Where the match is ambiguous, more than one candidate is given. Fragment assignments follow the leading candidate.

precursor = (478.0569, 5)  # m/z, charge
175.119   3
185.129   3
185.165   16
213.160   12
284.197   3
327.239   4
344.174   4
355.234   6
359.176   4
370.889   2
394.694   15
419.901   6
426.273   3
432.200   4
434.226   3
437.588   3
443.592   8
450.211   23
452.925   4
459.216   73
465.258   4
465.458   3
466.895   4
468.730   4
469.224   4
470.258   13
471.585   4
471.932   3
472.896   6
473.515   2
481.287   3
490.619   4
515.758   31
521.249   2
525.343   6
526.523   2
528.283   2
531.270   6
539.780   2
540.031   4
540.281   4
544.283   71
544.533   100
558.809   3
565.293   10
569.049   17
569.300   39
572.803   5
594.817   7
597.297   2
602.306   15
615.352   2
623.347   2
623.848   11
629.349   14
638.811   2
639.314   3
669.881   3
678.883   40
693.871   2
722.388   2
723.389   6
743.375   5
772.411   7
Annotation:
  175.119 y1
  359.176 y6++
  394.694 y7++
  459.216 y8++
  515.758 y9++
  344.174 y9+++
  565.293 y10++
  638.811 y11++
  213.160 b2
  284.197 b3
  370.889 b11+++
  629.349 b12++
  419.901 b12+++
  678.883 b13++
  452.925 b13+++
  490.619 b14+++
  450.211 y8-H2O++
  669.881 b13-H2O++
  185.165 a2
  465.258 prec-CH4SO^5
  465.458 prec-CH4SO^5 13C
  639.314 y11++ 13C
Best candidate: LVAVSKTKPADM[Oxidation]VIEAYGHGQR - 90%
Modifications: oxidation on M12
Formula: C104H172N30O32S
Calculated monoisotopic mass: 2385.2475 Da
Explained intensity: 41%
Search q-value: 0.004
From protein: Pyridoxal phosphate homeostasis protein (PLPBP, O94903)
Residues: 42-63
Neutral mass: 2385.248 Da
Order not fixed by the main ion series: L1-V2, V4-D11, Y17-Q21

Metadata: Derived from Homo sapiens. Recorded for this sample: treatment: DSSO cross-linking. Digestion: trypsin. Instrument: Orbitrap Fusion ETD (fragmentation by CID).